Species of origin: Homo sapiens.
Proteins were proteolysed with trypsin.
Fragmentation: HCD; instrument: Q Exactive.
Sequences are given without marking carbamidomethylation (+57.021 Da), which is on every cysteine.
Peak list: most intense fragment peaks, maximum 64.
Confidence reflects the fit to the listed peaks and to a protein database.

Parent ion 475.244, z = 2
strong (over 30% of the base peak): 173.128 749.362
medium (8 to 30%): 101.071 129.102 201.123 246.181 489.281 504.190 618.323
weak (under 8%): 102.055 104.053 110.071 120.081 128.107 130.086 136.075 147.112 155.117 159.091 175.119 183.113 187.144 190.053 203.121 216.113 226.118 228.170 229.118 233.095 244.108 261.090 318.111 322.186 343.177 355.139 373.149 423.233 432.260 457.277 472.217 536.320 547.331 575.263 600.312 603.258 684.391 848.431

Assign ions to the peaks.
147.112 y1
246.181 y2
432.260 y3
489.281 y4
618.323 y5
749.362 y6
848.431 y7
201.123 b2
129.102 y1-H2O
130.086 y1-NH3
228.170 y2-H2O
600.312 y5-H2O
183.113 b2-H2O
173.128 a2
216.113 int. GW-CO
233.095 int. ME-CO
244.108 int. GW
261.090 int. ME
318.111 int. MEG
343.177 int. GWV
355.139 int. EGW-H2O
373.149 int. EGW
472.217 int. EGWV
504.190 int. MEGW
102.055 E immonium
104.053 M immonium
159.091 W immonium

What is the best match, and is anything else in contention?
TVMEGWVK
Confidence: 0.99

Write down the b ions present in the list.
b2.